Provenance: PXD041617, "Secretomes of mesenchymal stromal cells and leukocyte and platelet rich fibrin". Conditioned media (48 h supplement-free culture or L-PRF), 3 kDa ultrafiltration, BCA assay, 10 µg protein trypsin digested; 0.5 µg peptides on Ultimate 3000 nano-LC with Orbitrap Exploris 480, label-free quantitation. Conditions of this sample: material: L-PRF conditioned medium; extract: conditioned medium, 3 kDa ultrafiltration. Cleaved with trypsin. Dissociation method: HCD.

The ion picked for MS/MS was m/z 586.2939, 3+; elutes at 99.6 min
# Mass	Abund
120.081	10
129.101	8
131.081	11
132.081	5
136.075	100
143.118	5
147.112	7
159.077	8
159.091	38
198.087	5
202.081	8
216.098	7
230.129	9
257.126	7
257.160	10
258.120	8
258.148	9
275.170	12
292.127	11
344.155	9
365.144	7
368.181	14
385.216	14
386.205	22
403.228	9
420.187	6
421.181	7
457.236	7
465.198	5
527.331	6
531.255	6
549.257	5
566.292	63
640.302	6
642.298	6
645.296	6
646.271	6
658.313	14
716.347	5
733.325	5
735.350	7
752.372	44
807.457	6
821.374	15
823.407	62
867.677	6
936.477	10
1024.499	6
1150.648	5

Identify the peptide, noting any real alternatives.
ASQGISNYLAWYQQK
How sure: near certain, 98%

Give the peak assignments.
y1-H2O+ = 129.101, a2+ = 131.081, immonium Y = 136.075, y1+ = 147.112, b2+ = 159.077, immonium W = 159.091, internal SQ-H2O = 198.087, internal SN = 202.081, internal SQ = 216.098, y2-H2O+ = 257.160, y2-NH3+ = 258.148, y2+ = 275.170, internal YQ = 292.127, b4+ = 344.155, internal SNY = 365.144, y3-H2O+ = 385.216, y3-NH3+ = 386.205, y3+ = 403.228, internal YQQ = 420.187, b5+ = 457.236, y4-NH3+ = 549.257, y4+ = 566.292, b7-H2O+ = 640.302, y10-NH3++ = 642.298, b7+ = 658.313, y5-NH3+ = 735.350, y5+ = 752.372, b8+ = 821.374, y6+ = 823.407, y7+ = 936.477